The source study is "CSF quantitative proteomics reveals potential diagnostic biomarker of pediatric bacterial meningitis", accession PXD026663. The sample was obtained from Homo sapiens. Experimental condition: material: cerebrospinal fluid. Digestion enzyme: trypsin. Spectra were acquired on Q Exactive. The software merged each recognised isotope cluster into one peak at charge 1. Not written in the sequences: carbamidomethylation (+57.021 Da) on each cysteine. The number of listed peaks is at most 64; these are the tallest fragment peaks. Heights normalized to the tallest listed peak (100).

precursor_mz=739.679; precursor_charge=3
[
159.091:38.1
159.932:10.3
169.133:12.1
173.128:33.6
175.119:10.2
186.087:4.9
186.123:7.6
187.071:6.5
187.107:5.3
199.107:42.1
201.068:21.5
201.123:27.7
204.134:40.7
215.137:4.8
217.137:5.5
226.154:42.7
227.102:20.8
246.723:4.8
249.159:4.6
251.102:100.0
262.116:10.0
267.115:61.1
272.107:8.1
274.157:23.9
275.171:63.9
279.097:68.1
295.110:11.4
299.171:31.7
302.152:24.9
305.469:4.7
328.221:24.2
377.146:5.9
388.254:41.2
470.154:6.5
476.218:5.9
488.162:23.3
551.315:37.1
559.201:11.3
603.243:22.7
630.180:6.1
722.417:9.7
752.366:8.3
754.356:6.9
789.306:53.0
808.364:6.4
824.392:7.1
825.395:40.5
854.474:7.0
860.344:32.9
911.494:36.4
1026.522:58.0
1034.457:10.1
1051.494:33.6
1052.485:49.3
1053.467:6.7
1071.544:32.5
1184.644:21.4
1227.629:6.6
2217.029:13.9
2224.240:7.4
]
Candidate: [Acetyl]-IM[Oxidation]NGEADAMSLDGGFVYIAGK
Estimated confidence: more likely than not, 80%
Precursor neutral mass: 2216.015 Da
Marked peaks: y3 at 275.17; y10 at 1026.52; b7 at 789.31; y4 at 388.25; y2 at 204.13; y5 at 551.32; y9 at 911.49; b8 at 860.34; b5 at 603.24; internal-GGF at 262.12; y2-H2O at 186.12; y8 at 854.47; internal-DGGF at 377.15; y2-NH3 at 187.11